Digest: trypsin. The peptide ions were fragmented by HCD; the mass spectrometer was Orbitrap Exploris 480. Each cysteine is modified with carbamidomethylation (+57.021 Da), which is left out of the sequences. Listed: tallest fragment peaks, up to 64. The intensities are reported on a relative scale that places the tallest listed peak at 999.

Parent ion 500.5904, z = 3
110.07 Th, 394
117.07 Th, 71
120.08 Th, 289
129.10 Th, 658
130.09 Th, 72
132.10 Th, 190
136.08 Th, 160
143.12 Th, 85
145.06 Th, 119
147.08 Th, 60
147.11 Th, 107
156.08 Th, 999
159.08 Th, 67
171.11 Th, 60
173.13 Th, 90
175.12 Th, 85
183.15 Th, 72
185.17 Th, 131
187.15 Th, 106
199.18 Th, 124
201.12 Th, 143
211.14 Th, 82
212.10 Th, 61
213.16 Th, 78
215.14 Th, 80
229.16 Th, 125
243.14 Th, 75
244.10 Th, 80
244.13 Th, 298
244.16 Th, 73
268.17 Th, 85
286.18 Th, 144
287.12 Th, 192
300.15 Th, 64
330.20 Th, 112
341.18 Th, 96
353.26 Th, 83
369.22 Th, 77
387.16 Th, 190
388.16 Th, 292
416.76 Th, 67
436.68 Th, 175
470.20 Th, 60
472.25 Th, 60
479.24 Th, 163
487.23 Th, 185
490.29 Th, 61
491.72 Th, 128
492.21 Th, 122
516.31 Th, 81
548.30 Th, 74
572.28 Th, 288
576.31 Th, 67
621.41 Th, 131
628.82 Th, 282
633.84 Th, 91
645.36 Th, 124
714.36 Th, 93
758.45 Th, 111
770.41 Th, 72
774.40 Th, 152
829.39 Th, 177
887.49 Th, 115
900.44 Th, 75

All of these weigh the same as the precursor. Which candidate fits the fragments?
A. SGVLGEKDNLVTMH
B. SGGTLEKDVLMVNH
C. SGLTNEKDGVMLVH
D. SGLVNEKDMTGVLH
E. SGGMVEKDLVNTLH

SGVLGEKDNLVTMH (A). How many b and y ions match? 12 for A, 2 for B, 2 for C, 3 for D and 2 for E.

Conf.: very strong
Annotated peaks:
| m/z | ion |
|---|---|
| 110.07 | imm. H |
| 117.07 | a2 |
| 145.06 | b2 |
| 156.08 | y1 |
| 244.13 | b3 |
| 287.12 | y2 |
| 300.15 | int. LGE |
| 388.16 | y3 |
| 479.24 | y8++ |
| 487.23 | y4 |
| 572.28 | y10++ |
| 628.82 | y11++ |
| 714.36 | y6 |
| 829.39 | y7 |
| 900.44 | b9 |